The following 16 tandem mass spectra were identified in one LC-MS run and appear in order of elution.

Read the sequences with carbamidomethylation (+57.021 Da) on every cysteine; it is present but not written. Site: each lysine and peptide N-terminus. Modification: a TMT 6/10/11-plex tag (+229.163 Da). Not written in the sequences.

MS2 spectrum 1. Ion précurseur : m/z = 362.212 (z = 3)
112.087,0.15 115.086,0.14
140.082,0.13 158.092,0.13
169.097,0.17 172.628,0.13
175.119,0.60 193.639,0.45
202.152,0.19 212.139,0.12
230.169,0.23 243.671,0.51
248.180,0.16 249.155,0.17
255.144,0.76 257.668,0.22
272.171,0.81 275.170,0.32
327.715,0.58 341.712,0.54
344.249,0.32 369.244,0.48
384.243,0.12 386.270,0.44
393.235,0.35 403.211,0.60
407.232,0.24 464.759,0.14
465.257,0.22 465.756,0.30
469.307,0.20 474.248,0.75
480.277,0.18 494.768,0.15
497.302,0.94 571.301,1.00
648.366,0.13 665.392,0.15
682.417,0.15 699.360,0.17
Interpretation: RQPAMPR
ID confidence: 0.99
Theoretical neutral mass: 1083.6174 Da | Cleavages seen: 6 of 6 | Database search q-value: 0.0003 | Source protein: 60S ribosomal protein l21-like protein (CTHT_0011760, G0S0Z3) | Stretches of unproven order: none
Annotated peaks: y5 at 571.301, b2-NH3 at 497.302, y2 at 272.171, y2-NH3 at 255.144, y4 at 474.248, y3 at 403.211, y1 at 175.119, b4^2 at 341.712, b1^2 at 193.639, b1 at 386.270, b5^2 at 407.232, tag ion at 230.169, b2^2 at 257.668, b2-NH3^2 at 249.155, internal PA at 169.097, y6 at 699.360, immonium R-NH3 at 112.087, b4-NH3 at 665.392, b4 at 682.417, y1-NH3 at 158.092

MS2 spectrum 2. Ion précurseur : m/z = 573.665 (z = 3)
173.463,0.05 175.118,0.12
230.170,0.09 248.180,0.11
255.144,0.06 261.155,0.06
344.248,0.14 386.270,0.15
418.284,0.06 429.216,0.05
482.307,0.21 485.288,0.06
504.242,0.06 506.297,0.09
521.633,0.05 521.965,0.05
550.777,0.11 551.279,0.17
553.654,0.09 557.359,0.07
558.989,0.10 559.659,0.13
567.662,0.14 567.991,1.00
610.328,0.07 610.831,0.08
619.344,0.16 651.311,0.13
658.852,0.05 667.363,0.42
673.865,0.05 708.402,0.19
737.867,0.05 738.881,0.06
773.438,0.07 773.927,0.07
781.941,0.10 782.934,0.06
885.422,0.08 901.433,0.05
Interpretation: RPPTSSRPEPLPR
ID confidence: 0.90
Theoretical neutral mass: 1717.9790 Da | Cleavages seen: 4 of 12 | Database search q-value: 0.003 | Source protein: non-specific serine/threonine protein kinase (CTHT_0041130, G0SA62) | Stretches of unproven order: P2-R7, P8-E9, P10-P12
Annotated peaks: precursor-NH3^3 at 567.991, y12^2 at 667.363, y4 at 482.307, y6 at 708.402, b9^2 at 619.344, b1 at 386.270, precursor-H2O^3 at 567.662, y1 at 175.118, b7^2 at 506.297, tag ion at 230.170, b9-NH3^2 at 610.831, y11-NH3^2 at 610.328, y2-NH3 at 255.144, y12-NH3^2 at 658.852

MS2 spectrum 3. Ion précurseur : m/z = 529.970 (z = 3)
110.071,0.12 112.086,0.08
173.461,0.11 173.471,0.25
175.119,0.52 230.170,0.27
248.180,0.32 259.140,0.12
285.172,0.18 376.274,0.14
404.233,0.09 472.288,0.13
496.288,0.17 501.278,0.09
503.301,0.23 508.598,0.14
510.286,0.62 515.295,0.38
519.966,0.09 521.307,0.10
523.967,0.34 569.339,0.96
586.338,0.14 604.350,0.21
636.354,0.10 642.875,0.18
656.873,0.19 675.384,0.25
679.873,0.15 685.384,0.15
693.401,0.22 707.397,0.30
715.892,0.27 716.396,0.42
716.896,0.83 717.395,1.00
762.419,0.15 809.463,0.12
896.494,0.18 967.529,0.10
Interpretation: SSVTASTRPPVTR
ID confidence: 0.99
Theoretical neutral mass: 1586.8943 Da | Cleavages seen: 10 of 12 | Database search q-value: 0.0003 | Source protein: Cytochrome b561 domain-containing protein (CTHT_0026070, G0S6A6) | Stretches of unproven order: T7-R8, P10-V11
Annotated peaks: y5 at 569.339, b8^2 at 510.286, y1 at 175.119, precursor-H2O^3 at 523.967, b12^2 at 707.397, tag ion at 230.170, b5 at 675.384, b3 at 503.301, b4 at 604.350, b11^2 at 656.873, y5^2 at 285.172, y8-NH3 at 896.494, b6 at 762.419, b4-H2O at 586.338, y4 at 472.288, y2-NH3 at 259.140, y7-NH3 at 809.463, y12^2 at 636.354, y9-NH3 at 967.529, b8-H2O^2 at 501.278, b2 at 404.233, immonium R-NH3 at 112.086

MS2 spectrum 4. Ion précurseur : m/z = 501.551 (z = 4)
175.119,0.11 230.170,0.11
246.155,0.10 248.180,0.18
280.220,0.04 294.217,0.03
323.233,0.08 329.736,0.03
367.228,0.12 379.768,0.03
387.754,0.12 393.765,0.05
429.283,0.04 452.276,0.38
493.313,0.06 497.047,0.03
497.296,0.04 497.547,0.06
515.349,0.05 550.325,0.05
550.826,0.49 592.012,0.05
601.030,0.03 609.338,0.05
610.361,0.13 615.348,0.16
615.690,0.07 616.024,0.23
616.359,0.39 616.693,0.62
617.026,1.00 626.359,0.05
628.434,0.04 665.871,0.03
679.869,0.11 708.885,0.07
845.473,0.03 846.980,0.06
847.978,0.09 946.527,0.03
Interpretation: KAQAQDEELKR
ID confidence: 0.99
Theoretical neutral mass: 2002.1780 Da | Cleavages seen: 9 of 10 | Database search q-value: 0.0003 | Source protein: Band 7 domain-containing protein (CTHT_0019930, G0S372) | Stretches of unproven order: L9-K10
Annotated peaks: b6^2 at 550.826, y5^2 at 452.276, b7^2 at 615.348, b10^3 at 610.361, y4^2 at 387.754, b8^2 at 679.869, tag ion at 230.170, y1 at 175.119, y3^2 at 323.233, y10^2 at 708.885, b5^2 at 493.313, precursor-NH3^4 M+1 at 497.547, y8^2 at 609.338, b3^2 at 393.765, y2-NH3 at 515.349, b4^2 at 429.283, precursor-NH3^4 at 497.296, y3-NH3 at 628.434, b1^2 at 294.217, precursor-H2O^4 at 497.047, b2^2 at 329.736

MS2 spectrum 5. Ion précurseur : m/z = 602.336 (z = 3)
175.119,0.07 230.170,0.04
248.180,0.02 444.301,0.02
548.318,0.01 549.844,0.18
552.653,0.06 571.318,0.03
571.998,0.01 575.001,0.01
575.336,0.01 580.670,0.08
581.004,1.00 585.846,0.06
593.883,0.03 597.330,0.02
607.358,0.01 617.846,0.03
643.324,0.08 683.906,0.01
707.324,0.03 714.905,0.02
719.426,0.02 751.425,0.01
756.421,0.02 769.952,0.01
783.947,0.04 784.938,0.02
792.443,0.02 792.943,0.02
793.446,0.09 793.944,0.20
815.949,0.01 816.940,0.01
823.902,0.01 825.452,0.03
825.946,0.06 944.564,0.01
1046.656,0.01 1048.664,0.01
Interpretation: M(ox)QSDGLKPVAER
ID confidence: 0.99
Theoretical neutral mass: 1803.9919 Da | Cleavages seen: 6 of 11 | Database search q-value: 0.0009 | Source protein: Mitochondrial 2-oxoglutarate/malate carrier protein (CTHT_0042630, G0SAK7) | Stretches of unproven order: Q2-S3, G5-K7, P8-A10
Annotated peaks: precursor-CH4SO^3 at 581.004, y8^2 at 549.844, b4-CH4SO at 643.324, y1 at 175.119, tag ion at 230.170, y5 at 571.318, b7^2 at 617.846, b4 at 707.324, y11^2 at 714.905, b11^2 at 815.949, y9^2 at 607.358, b10^2 at 751.425

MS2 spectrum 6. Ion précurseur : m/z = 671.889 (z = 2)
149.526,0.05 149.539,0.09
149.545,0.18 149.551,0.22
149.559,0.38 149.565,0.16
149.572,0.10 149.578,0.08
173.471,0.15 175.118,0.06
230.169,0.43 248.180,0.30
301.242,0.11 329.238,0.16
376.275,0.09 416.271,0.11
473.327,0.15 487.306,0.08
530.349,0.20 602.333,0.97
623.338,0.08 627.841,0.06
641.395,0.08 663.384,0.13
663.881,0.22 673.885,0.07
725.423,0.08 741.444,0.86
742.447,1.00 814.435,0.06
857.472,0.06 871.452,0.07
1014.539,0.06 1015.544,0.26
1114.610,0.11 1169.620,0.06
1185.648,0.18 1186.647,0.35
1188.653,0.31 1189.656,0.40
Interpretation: VSADPNGPK
ID confidence: 0.99
Theoretical neutral mass: 1341.7658 Da | Cleavages seen: 7 of 8 | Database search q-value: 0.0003 | Source protein: Class E vacuolar protein-sorting machinery protein HSE1 (CTHT_0042300, G0SAH4) | Stretches of unproven order: P5-N6
Annotated peaks: b4 at 602.333, y5 at 741.444, tag ion at 230.169, y3 at 530.349, b1 at 329.238, y2 at 473.327, a1 at 301.242, b2 at 416.271, y1 at 376.275, b3 at 487.306, y8 at 1014.539

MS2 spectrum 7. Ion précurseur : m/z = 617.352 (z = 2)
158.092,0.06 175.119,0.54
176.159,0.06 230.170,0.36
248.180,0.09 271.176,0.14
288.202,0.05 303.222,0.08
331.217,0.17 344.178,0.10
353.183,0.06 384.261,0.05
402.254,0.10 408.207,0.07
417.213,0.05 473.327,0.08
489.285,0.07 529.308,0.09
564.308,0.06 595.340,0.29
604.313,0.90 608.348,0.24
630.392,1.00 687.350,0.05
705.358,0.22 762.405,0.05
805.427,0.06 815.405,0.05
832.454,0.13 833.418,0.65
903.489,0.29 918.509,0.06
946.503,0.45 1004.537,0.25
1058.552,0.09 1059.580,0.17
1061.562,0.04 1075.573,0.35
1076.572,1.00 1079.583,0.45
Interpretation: TASDTQLIR
ID confidence: 0.99
Theoretical neutral mass: 1232.6928 Da | Cleavages seen: 8 of 8 | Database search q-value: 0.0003 | Source protein: T-complex protein 1 subunit zeta (CTHT_0019120, G0S2Z9) | Stretches of unproven order: none
Annotated peaks: y5 at 630.392, b4 at 604.313, b6 at 833.418, y1 at 175.119, b7 at 946.503, tag ion at 230.170, y8 at 903.489, precursor-H2O^2 at 608.348, b5 at 705.358, b1 at 331.217, b8 at 1059.580, y2-NH3 at 271.176, y7 at 832.454, b2 at 402.254, a1 at 303.222, b3 at 489.285, a7 at 918.509, a6 at 805.427, y1-NH3 at 158.092, b6-H2O at 815.405, b5-H2O at 687.350, y3-NH3 at 384.261, y2 at 288.202

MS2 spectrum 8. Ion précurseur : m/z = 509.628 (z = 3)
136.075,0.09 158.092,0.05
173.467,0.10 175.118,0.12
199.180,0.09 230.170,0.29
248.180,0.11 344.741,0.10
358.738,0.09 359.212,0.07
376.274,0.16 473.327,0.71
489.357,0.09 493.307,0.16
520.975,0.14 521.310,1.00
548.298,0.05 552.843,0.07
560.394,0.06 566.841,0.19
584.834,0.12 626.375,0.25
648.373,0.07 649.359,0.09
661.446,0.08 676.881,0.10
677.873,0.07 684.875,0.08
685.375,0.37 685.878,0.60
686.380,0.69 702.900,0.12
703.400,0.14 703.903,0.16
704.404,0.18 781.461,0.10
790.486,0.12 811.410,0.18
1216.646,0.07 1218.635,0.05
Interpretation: EKPTAFYGR
ID confidence: 0.99
Theoretical neutral mass: 1525.8659 Da | Cleavages seen: 6 of 8 | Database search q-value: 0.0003 | Source protein: Transcription initiation factor IIF subunit alpha-like protein (CTHT_0029340, G0S846) | Stretches of unproven order: P3-A5
Annotated peaks: tag ion at 230.170, b6^2 at 566.841, y7 at 811.410, b5^2 at 493.307, y8^2 at 584.834, y1 at 175.118, b8^2 at 676.881, b2^2 at 358.738, immonium Y at 136.075, b7^2 at 648.373, b1 at 359.212, y1-NH3 at 158.092

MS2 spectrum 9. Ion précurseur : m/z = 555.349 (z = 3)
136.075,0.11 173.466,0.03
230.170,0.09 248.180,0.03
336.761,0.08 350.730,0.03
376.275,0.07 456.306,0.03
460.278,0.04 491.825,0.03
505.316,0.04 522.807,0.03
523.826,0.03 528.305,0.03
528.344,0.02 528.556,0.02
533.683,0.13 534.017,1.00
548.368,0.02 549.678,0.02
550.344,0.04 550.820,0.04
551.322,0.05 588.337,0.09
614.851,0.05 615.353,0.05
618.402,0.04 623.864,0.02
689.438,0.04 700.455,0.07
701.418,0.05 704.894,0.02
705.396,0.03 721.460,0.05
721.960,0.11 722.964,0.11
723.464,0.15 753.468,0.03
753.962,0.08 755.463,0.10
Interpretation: KIM(ox)QALEK
ID confidence: 0.90
Theoretical neutral mass: 1663.0311 Da | Cleavages seen: 4 of 7 | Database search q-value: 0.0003 | Source protein: 40S ribosomal protein S19-like protein (CTHT_0071200, G0SFK8) | Stretches of unproven order: K1-Q4
Annotated peaks: precursor-CH4SO^3 at 534.017, tag ion at 230.170, y1 at 376.275, y3 at 618.402, y2 at 505.316, y4 at 689.438, b5^2 at 523.826, precursor-NH3^3 at 549.678

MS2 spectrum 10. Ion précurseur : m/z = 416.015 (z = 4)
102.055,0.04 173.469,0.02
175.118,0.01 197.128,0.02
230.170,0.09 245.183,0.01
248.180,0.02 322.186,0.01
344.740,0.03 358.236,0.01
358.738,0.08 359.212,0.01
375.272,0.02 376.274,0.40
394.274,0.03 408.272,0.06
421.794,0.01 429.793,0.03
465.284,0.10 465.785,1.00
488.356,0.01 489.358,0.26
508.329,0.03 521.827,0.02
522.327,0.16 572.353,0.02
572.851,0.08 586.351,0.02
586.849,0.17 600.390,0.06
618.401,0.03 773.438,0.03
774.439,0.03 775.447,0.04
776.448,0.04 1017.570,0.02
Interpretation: EKVDLELK
ID confidence: 0.99
Theoretical neutral mass: 1660.0380 Da | Cleavages seen: 7 of 7 | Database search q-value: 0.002 | Source protein: ATP synthase subunit d, mitochondrial (CTHT_0014470, G0S1Q8) | Stretches of unproven order: none
Annotated peaks: b4^2 at 465.785, y1 at 376.274, y2 at 489.358, b6^2 at 586.849, b5^2 at 522.327, tag ion at 230.170, b2^2 at 358.738, y3-H2O at 600.390, b3^2 at 408.272, immonium E at 102.055, y3 at 618.401, y2^2 at 245.183, b1 at 359.212

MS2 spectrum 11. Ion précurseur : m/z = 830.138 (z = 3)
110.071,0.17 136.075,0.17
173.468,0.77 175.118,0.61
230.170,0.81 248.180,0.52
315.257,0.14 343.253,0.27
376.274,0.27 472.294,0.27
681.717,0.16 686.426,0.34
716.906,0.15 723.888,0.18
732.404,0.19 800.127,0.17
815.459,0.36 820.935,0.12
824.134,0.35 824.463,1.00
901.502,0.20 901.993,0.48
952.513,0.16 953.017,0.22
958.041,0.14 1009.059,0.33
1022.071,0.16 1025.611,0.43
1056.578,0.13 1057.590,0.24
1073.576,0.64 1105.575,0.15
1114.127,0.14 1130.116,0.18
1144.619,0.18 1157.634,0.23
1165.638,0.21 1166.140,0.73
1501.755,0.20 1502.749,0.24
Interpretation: LELTPICHNRPQIIQALSR
ID confidence: 0.99
Theoretical neutral mass: 2487.3947 Da | Cleavages seen: 12 of 18 | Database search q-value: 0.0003 | Source protein: CTLH domain-containing protein (CTHT_0061820, G0SFF1) | Stretches of unproven order: P5-C7, H8-R10, P11-I13
Annotated peaks: precursor-NH3^3 at 824.463, tag ion at 230.170, y18^2 at 1073.576, y1 at 175.118, y15^2 at 901.993, y9 at 1025.611, precursor-H2O^3 at 824.134, b4 at 686.426, y17^2 at 1009.059, b2 at 472.294, b1 at 343.253, b16^2 at 1057.590, b18^2 at 1157.634, y16^2 M+1 at 953.017, b13^2 at 901.502, b10^2 at 732.404, b10-NH3^2 at 723.888, immonium H at 110.071, b15^2 at 1022.071, y16^2 at 952.513, y12^2 at 716.906, a1 at 315.257, b14^2 at 958.041, b17^2 at 1114.127, b7 at 1056.578

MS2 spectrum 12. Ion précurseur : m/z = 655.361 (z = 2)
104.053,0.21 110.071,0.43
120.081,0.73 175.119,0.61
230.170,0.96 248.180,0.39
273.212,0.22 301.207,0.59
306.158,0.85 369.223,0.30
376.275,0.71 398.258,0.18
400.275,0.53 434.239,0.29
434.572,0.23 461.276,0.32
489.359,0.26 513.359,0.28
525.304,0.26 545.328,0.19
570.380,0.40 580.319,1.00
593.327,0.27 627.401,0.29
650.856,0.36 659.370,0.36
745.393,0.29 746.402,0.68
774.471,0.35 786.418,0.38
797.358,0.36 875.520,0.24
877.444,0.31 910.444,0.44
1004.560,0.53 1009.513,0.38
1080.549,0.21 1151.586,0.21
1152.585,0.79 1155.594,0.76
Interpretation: AVLGGFTEMR
ID confidence: 0.99
Theoretical neutral mass: 1308.7063 Da | Cleavages seen: 9 of 9 | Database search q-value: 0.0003 | Source protein: Mediator of RNA polymerase II transcription subunit 18 (MED18, G0RYQ4) | Stretches of unproven order: none
Annotated peaks: tag ion at 230.170, y2 at 306.158, immonium F at 120.081, y1 at 175.119, b1 at 301.207, b2 at 400.275, b8 at 1004.560, y8 at 910.444, b4 at 570.380, y9 at 1009.513, y7 at 797.358, b6 at 774.471, b5 at 627.401, b3 at 513.359, b7 at 875.520, a1 at 273.212, immonium M at 104.053

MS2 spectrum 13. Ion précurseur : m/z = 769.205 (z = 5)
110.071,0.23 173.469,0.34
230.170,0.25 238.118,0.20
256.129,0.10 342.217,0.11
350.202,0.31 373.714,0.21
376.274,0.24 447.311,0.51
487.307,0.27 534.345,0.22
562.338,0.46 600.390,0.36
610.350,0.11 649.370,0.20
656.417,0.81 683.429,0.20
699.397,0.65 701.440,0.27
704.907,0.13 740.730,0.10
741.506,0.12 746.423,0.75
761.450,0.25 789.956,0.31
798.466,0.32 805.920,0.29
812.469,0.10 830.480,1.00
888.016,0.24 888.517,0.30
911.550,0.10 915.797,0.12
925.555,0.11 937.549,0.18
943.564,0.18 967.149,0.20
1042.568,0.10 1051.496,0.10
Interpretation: SLGLTEISCADFVHKDPETGEWLVHDAK
ID confidence: 0.99
Theoretical neutral mass: 3840.9965 Da | Cleavages seen: 14 of 27 | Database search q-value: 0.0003 | Source protein: Putative lipid-binding protein (CTHT_0056130, G0SC68) | Stretches of unproven order: S1-G3, S8-V13, H14-D16, P17-E21
Annotated peaks: b6 at 830.480, y4 at 699.397, y2 at 447.311, y3 at 562.338, b4 at 600.390, y5 at 798.466, y4^2 at 350.202, y12^2 at 805.920, b5 at 701.440, b3 at 487.307, tag ion at 230.170, y1 at 376.274, immonium H at 110.071, y21^3 at 967.149, b5-H2O at 683.429, b7 at 943.564, b21^3 at 915.797, b7-H2O at 925.555, internal HKD at 610.350, y6 at 911.550, b6-H2O at 812.469, y15^3 at 740.730

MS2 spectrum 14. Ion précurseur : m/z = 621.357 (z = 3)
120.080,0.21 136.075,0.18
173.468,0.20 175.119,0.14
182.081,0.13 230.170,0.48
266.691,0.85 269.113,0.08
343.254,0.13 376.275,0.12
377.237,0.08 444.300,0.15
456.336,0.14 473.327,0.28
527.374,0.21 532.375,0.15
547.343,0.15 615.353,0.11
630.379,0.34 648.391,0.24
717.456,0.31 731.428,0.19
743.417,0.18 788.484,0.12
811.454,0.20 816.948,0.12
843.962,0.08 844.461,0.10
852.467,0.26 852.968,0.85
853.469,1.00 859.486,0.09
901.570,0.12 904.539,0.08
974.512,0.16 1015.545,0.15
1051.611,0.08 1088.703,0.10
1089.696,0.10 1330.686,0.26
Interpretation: FGITYFGLSDKR
ID confidence: 0.99
Theoretical neutral mass: 1861.0504 Da | Cleavages seen: 8 of 11 | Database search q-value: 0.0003 | Source protein: 3-isopropylmalate dehydratase (CTHT_0030240, G0S3Q4) | Stretches of unproven order: G2-I3, L8-D10
Annotated peaks: y2^2 at 266.691, tag ion at 230.170, b4-H2O at 630.379, b10 at 1330.686, b4 at 648.391, immonium F at 120.080, b5 at 811.454, immonium Y at 136.075, y11^2 at 743.417, b3 at 547.343, y2 at 532.375, b7 at 1015.545, y1 at 175.119, precursor-H2O^3 at 615.353, y7 at 1051.611, y6 at 904.539, b1 at 377.237

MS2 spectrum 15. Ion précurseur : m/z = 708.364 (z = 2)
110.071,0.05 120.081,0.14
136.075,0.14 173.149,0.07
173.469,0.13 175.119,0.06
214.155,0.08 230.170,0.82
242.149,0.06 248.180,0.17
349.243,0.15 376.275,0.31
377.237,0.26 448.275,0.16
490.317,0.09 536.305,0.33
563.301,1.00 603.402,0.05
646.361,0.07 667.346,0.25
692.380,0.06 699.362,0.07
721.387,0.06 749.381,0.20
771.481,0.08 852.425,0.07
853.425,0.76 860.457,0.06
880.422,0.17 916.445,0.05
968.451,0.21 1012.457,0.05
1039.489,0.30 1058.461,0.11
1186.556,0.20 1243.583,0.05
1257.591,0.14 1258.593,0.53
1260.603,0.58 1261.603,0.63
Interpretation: FADWMCK
ID confidence: 0.99
Theoretical neutral mass: 1414.7143 Da | Cleavages seen: 6 of 6 | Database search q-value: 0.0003 | Source protein: glycine--tRNA ligase (CTHT_0023340, G0S4S3) | Stretches of unproven order: none
Annotated peaks: b3 at 563.301, tag ion at 230.170, y4 at 853.425, y2 at 536.305, y1 at 376.275, y6 at 1039.489, b1 at 377.237, y3 at 667.346, y5 at 968.451, b4 at 749.381, b5 at 880.422, b2 at 448.275, a1 at 349.243, immonium F at 120.081, a5 at 852.425, precursor-H2O^2 at 699.362, a4 at 721.387

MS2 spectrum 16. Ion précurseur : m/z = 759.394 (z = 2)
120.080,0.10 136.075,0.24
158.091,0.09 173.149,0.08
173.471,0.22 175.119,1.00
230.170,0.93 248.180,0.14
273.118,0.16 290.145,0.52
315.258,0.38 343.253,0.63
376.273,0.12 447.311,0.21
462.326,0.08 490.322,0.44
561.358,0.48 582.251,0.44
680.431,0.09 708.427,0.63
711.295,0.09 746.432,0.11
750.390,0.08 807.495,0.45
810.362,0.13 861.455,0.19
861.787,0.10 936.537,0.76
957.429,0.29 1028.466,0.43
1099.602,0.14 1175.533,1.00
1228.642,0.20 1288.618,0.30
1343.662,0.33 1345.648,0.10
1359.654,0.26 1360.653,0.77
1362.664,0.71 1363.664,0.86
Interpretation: LFAFVEYEDR
ID confidence: 0.99
Theoretical neutral mass: 1516.7765 Da | Cleavages seen: 9 of 9 | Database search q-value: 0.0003 | Source protein: Pre-mRNA splicing factor (Srp1)-like protein (CTHT_0045250, G0S9B7) | Stretches of unproven order: none
Annotated peaks: y1 at 175.119, y9 at 1175.533, tag ion at 230.170, b6 at 936.537, b4 at 708.427, b1 at 343.253, y2 at 290.145, b3 at 561.358, b5 at 807.495, b2 at 490.322, y4 at 582.251, y8 at 1028.466, a1 at 315.258, b9 at 1343.662, y7 at 957.429, immonium Y at 136.075, b8 at 1228.642, y2-NH3 at 273.118, b7 at 1099.602, y6 at 810.362, immonium F at 120.080, y5 at 711.295, a4 at 680.431, y1-NH3 at 158.091, a2 at 462.326, precursor-H2O^2 at 750.390

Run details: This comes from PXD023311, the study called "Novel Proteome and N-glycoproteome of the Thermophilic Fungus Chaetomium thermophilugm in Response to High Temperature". The sample under study is from Thermochaetoides thermophila. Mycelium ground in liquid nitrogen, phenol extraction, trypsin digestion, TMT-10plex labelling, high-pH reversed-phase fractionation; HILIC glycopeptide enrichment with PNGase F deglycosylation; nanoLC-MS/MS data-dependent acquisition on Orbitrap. Experimental condition: strain: CGMCC 3.17990; material: mycelium; medium: CCM medium; time: 3 days growth; temperature: 30, 50 and 55 °C mixed in one TMT set; fraction: 17. The digesting enzyme was trypsin. The instrument in this experiment was Q Exactive Plus; ions were fragmented by HCD.